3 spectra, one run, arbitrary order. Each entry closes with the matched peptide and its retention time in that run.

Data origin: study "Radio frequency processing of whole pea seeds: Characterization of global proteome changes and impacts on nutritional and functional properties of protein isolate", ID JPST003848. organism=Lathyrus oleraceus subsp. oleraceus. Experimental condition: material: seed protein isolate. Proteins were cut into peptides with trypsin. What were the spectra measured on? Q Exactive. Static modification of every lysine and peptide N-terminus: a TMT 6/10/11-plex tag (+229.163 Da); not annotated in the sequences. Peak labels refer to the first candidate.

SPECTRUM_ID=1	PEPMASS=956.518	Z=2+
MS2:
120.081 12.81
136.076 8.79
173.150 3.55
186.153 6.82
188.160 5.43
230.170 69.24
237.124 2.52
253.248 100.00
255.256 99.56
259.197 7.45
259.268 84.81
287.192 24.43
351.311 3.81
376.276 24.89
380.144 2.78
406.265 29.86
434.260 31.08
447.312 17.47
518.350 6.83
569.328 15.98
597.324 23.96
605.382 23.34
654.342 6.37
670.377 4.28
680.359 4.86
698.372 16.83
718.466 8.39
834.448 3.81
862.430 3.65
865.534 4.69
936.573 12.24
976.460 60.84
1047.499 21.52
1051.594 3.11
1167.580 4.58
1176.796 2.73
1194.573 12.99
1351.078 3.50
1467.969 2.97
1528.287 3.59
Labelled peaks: intact tag at 230.17, b6+ at 976.46, b2+ at 434.26, a2+ at 406.27, y1+ at 376.28, b1+ at 287.19, b3+ at 597.32, y4+ at 605.38, b7+ at 1047.50, y2+ at 447.31, b4+ at 698.37, a3+ at 569.33, b8+ at 1194.57, imm. F at 120.08, y7+ at 936.57, imm. Y at 136.08, y5+ at 718.47, a1+ at 259.20, y3+ at 518.35, b4-H2O+ at 680.36, y6+ at 865.53, a4+ at 670.38, y8+ at 1051.59, internal TYD at 380.14
Leading candidate: GFYTYDAFLSAAK, very strong, 99%
tR = 72.7 min

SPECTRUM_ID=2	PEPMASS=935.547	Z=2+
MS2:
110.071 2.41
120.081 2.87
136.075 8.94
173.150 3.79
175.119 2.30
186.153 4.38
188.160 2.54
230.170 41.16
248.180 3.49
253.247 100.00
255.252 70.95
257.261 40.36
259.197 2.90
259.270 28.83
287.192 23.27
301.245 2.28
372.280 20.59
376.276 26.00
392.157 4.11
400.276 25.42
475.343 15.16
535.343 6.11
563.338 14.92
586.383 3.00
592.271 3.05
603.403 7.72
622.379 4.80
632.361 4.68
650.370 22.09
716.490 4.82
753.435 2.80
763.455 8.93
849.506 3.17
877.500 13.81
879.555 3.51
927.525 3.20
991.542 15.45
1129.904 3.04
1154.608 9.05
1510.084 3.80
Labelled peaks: intact tag at 230.17, y1+ at 376.28, b2+ at 400.28, b1+ at 287.19, b4+ at 650.37, a2+ at 372.28, b7+ at 991.54, y2+ at 475.34, b3+ at 563.34, b6+ at 877.50, b8+ at 1154.61, imm. Y at 136.08, b5+ at 763.46, y3+ at 603.40, a3+ at 535.34, y4+ at 716.49, a4+ at 622.38, b4-H2O+ at 632.36, internal NNY at 392.16, y5+ at 879.56, a6+ at 849.51, y3-NH3+ at 586.38, a1+ at 259.20
Leading candidate: GIYSLNNYLQVK, very strong, 99%
tR = 67.5 min

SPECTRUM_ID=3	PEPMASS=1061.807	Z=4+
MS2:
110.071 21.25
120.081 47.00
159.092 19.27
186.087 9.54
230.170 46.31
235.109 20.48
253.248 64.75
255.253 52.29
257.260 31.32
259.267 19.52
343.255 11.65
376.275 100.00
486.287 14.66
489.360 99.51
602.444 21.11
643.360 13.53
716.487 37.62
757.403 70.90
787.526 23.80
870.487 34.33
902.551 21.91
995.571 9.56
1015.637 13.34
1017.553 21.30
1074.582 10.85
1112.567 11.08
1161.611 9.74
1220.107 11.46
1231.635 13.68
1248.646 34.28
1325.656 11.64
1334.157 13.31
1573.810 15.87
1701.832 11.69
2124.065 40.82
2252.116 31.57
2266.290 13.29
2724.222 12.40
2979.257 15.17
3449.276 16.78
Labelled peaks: y1+ at 376.28, y2+ at 489.36, b5+ at 757.40, imm. F at 120.08, intact tag at 230.17, b18+ at 2124.07, y4+ at 716.49, b6+ at 870.49, b10+ at 1248.65, b19+ at 2252.12, y5+ at 787.53, y6+ at 902.55, b7+ at 1017.55, imm. H at 110.07, y3+ at 602.44, internal FS at 235.11, imm. W at 159.09, b13+ at 1573.81, b4+ at 643.36, y7+ at 1015.64, b1+ at 343.26, b8+ at 1074.58, b9+ at 1161.61, internal AN at 186.09
Leading candidate: LGENNLFGSSPIDQAHVDQWIDFSSLEIDANLLK, very strong, 99%
tR = 101.3 min